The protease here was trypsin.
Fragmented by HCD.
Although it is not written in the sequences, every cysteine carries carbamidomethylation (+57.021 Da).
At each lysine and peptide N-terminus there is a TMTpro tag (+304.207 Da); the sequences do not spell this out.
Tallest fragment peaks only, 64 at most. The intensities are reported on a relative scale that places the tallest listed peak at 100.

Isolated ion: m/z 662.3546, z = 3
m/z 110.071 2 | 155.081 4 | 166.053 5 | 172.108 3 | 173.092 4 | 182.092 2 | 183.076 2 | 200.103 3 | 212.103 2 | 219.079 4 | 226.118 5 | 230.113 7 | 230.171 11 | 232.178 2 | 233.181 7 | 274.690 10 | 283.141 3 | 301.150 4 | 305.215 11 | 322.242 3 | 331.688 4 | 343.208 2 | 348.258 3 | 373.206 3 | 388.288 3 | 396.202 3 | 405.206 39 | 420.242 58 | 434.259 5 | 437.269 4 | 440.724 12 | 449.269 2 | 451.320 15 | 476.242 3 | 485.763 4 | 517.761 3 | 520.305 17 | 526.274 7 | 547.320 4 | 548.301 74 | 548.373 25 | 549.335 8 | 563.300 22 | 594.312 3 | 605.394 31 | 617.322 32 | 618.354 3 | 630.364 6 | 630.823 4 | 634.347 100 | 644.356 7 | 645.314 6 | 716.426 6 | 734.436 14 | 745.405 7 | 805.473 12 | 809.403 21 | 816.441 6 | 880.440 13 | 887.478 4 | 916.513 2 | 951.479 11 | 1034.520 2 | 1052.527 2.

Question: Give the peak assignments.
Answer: 451.32: y1 +K | 548.37: y2 +P | 274.69: y2^2+ | 605.39: y3 +G | 734.44: y4 +E | 805.47: y5 +A | 434.26: b1 +E | 563.30: b2 +E | 809.40: b4 +VM(ox) | 880.44: b5 +A | 951.48: b6 +A | 1052.53: b7 +T | 716.43: y4-18 | 916.51: y6-17 | 644.36: b3-18 | 745.41: b4-64 | 816.44: b5-64 | 887.48: b6-64 | 1034.52: b7-18 | 283.14: internal-ATQ-18 | 301.15: internal-ATQ | 305.22: intact tag

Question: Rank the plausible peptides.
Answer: EEVM(ox)AATQAEGPK
Confidence: 0.99

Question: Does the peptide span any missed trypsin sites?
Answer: No.

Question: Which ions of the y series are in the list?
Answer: y1, y2, y3, y4 and y5.